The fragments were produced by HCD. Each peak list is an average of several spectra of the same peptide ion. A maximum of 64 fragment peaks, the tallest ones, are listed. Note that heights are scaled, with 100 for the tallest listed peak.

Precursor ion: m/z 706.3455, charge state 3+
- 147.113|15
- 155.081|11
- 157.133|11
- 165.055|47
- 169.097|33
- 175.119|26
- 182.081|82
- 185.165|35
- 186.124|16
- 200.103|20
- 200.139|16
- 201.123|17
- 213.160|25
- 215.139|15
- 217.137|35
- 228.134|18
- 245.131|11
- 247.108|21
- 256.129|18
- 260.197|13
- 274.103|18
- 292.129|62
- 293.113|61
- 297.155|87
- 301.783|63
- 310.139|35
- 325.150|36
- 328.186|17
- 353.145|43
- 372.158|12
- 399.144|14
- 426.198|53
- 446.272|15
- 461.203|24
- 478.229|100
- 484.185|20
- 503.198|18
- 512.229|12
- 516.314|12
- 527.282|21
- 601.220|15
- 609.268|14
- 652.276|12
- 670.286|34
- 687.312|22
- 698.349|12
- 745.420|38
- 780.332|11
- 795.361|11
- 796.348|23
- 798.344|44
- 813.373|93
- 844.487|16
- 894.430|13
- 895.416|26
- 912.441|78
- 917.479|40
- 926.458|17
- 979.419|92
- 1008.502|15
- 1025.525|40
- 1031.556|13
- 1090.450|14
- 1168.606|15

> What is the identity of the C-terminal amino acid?
Y, tyrosine.

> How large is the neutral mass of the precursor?
The neutral mass is 2116.015 Da, from (m/z − 1.00728) × 3.

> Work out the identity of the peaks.
155.08 PG internal | 169.10 PA internal | 182.08 y1 | 185.17 a2 | 200.10 AQ internal | 213.16 b2 | 256.13 PGT internal | 274.10 GTD internal | 292.13 y2-18 | 293.11 y2-17 | 297.16 PAQ internal | 310.14 y2 | 328.19 b3 | 461.20 y4-17 | 478.23 y4 | 527.28 b5 | 609.27 y5 | 698.35 b7 | 795.36 b8-18 | 796.35 b8-17 | 813.37 b8 | 894.43 b9-18 | 895.42 b9-17 | 912.44 b9 | 979.42 y9 | 1008.50 b10-17 | 1025.53 b10

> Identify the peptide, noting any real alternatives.
IVDAQGNDVLIPGTDMPAQY [firm]